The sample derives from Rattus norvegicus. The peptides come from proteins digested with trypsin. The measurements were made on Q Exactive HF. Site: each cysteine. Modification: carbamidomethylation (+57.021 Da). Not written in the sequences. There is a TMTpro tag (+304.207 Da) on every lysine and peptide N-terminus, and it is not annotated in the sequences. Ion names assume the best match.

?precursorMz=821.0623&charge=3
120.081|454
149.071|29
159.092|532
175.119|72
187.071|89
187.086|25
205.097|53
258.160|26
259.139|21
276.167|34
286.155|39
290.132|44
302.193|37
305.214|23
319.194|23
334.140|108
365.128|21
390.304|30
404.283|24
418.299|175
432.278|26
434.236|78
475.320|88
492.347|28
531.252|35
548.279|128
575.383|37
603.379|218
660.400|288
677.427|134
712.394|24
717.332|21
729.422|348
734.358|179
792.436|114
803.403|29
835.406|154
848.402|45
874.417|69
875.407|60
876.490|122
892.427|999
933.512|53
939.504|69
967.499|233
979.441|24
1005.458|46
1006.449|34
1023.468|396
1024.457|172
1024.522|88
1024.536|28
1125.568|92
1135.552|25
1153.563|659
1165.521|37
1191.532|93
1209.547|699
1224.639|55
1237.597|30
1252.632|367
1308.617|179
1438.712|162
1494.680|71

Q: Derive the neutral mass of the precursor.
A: With 1.00728 as the proton mass, (m/z − 1.00728) × 3 = 2460.165 Da.

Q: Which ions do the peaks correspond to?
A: 120.081 imm F, 159.092 imm W, 175.119 y1, 187.071 int(GE), 205.097 int(FG), 258.160 int(VW-CO), 259.139 y2-NH3, 276.167 y2, 286.155 int(VW), 305.214 cleaved tag, 334.140 int(FGE), 365.128 int(GCF), 390.304 a1, 418.299 b1, 434.236 y4, 475.320 b2, 531.252 y5-NH3, 548.279 y5, 575.383 a3, 603.379 b3, 660.400 b4, 717.332 y6-NH3, 734.358 y6, 803.403 b5-NH3, 835.406 y7, 874.417 y8-H2O, 875.407 y8-NH3, 892.427 y8, 939.504 a6, 967.499 b6, 1005.458 y9-H2O, 1006.449 y9-NH3, 1023.468 y9, 1024.522 b7, 1125.568 a8, 1135.552 b8-H2O, 1153.563 b8, 1191.532 y10-H2O, 1209.547 y10, 1224.639 a9, 1252.632 b9, 1308.617 y11, 1438.712 b10, 1494.680 y13

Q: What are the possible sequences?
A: LGQGCFGEVWMGTWNGTTR - confident, 99%

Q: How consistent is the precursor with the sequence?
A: m/z calculated: 821.0619. Resulting error: +0.5 ppm.